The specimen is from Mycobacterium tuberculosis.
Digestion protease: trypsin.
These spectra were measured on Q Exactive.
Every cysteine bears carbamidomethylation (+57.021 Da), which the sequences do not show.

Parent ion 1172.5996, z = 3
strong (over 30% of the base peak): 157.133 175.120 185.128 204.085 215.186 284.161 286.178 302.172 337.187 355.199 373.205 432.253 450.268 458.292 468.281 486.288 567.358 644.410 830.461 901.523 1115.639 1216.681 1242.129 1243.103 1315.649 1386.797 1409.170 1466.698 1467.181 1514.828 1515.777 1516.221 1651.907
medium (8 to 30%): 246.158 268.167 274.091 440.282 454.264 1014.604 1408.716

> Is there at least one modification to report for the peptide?
Nope.

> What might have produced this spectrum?
ALTSLVDWFGTMAQDLDHQGLTTLAGELVSVAR
Probability correct: 99%

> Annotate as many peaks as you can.
355.199 is b4-H2O | 1386.797 is y14 | 468.281 is b5-H2O | 185.128 is b2 | 901.523 is y9 | 284.161 is int. LTS-H2O | 830.461 is y8 | 432.253 is y4 | 157.133 is a2 | 486.288 is b5 | 1216.681 is y12 | 1242.129 is y24(2+) | 1315.649 is y25(2+) | 373.205 is b4 | 1515.777 is y28(2+) | 175.120 is y1 | 1115.639 is y11 | 567.358 is b6-H2O | 1514.828 is y15 | 1243.103 is b23-NH3(2+) | 644.410 is y6 | 302.172 is int. LTS | 286.178 is b3 | 1651.907 is y16 | 268.167 is b3-H2O | 1408.716 is y26(2+) | 246.158 is y2 | 1014.604 is y10

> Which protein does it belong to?
ATP synthase subunit b-delta (atpFH, P9WPV3), residues 179 to 211.

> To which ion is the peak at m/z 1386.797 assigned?
The identity of the m/z 1386.797 peak is y14: the last 14 residues (GLTTLAGELVSVAR), charge 1+.

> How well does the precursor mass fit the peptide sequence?
+0.1 ppm, based on a calculated m/z of 1172.5995.

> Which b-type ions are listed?
b2, b3, b4 and b5.